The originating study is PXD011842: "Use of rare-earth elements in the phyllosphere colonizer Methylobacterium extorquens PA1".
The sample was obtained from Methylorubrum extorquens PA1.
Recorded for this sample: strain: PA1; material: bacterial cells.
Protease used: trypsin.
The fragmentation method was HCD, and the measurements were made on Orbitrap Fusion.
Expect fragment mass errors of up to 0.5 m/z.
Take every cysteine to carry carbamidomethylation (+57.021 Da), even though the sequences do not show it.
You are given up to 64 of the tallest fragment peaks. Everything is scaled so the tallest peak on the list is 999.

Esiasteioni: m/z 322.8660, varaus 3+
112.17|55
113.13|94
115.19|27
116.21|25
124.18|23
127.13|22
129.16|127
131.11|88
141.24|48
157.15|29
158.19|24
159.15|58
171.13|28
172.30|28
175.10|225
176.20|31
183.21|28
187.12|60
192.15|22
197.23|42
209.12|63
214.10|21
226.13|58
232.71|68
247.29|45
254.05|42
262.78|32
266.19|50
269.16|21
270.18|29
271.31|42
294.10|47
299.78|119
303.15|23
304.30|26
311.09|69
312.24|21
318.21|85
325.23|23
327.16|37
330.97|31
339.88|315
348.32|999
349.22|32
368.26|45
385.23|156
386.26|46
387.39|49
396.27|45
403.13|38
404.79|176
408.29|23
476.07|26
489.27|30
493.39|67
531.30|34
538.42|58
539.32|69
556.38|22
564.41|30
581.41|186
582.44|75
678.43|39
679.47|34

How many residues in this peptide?
The peptide is 9 residues long.

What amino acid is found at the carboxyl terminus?
Arginine (R)

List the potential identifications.
GTLPGRPLR [0.99]

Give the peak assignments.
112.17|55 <?>
113.13|94 <?>
115.19|27 <?>
116.21|25 <?>
124.18|23 <?>
127.13|22 <?>
129.16|127 <?>
131.11|88 <a2+>
141.24|48 <?>
157.15|29 <?>
158.19|24 <?>
159.15|58 <b2+>
171.13|28 <?>
172.30|28 <?>
175.10|225 <y1+>
176.20|31 <?>
183.21|28 <?>
187.12|60 <?>
192.15|22 <?>
197.23|42 <?>
209.12|63 <?>
214.10|21 <?>
226.13|58 <?>
232.71|68 <?>
247.29|45 <?>
254.05|42 <?>
262.78|32 <?>
266.19|50 <?>
269.16|21 <?>
270.18|29 <?>
271.31|42 <?>
294.10|47 <?>
299.78|119 <y5++>
303.15|23 <?>
304.30|26 <?>
311.09|69 <?>
312.24|21 <?>
318.21|85 <?>
325.23|23 <?>
327.16|37 <?>
330.97|31 <?>
339.88|315 <b7++ or y6-NH3++>
348.32|999 <y6++>
349.22|32 <?>
368.26|45 <?>
385.23|156 <y3+>
386.26|46 <y3+ isotope>
387.39|49 <?>
396.27|45 <?>
403.13|38 <?>
404.79|176 <y7++>
408.29|23 <?>
476.07|26 <?>
489.27|30 <?>
493.39|67 <?>
531.30|34 <?>
538.42|58 <?>
539.32|69 <?>
556.38|22 <?>
564.41|30 <?>
581.41|186 <y5-NH3+>
582.44|75 <?>
678.43|39 <?>
679.47|34 <?>

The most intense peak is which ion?
The signal at m/z 348.32 corresponds to y6++, namely the last 6 residues (PGRPLR), charge 2+.

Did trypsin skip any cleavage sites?
None were missed.